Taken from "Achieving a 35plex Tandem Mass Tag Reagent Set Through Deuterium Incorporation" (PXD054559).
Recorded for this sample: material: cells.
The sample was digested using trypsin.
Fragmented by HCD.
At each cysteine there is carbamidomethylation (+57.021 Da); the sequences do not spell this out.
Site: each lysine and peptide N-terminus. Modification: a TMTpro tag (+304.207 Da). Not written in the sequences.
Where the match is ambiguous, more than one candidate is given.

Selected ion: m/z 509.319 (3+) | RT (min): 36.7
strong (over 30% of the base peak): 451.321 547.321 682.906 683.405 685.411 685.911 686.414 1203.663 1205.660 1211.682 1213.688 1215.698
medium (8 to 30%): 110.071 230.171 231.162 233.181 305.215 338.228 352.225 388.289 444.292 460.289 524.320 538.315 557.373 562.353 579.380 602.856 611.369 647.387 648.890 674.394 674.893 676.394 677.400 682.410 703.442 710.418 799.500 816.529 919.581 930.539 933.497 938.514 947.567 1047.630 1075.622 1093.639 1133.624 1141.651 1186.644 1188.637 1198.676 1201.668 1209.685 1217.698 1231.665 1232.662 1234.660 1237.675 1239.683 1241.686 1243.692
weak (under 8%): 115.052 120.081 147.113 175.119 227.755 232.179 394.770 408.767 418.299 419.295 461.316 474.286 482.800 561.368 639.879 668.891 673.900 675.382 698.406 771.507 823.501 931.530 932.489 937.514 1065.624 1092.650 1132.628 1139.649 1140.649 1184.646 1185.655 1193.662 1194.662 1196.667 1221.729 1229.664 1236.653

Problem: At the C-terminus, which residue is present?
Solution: Lysine (K)

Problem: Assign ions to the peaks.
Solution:
* 231.162 = b1^2
* 305.215 = cleaved tag
* 352.225 = b3^2
* 408.767 = b4^2
* 451.321 = y1
* 461.316 = b1
* 474.286 = b5^2
* 524.320 = y6-18^2
* 538.315 = b6^2
* 557.373 = b2-17
* 561.368 = y2-18
* 562.353 = y2-17
* 579.380 = y2
* 686.414 = b3-17
* 703.442 = b3
* 710.418 = y3
* 799.500 = b4-17
* 816.529 = b4
* 823.501 = y4
* 930.539 = b5-17
* 947.567 = b5
* 1047.630 = y6-18
* 1065.624 = y6
* 1075.622 = b6

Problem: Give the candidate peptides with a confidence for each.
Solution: RLELMQK
Conf.: high, 95%

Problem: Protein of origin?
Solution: Intersectin-2 (ITSN2, Q9NZM3), residues 679 to 685.

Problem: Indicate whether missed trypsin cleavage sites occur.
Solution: 1, on the C-terminal side of R1.

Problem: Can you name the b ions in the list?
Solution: b1, b3, b4, b5 and b6.

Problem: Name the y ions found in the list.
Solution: y1, y2, y3, y4 and y6.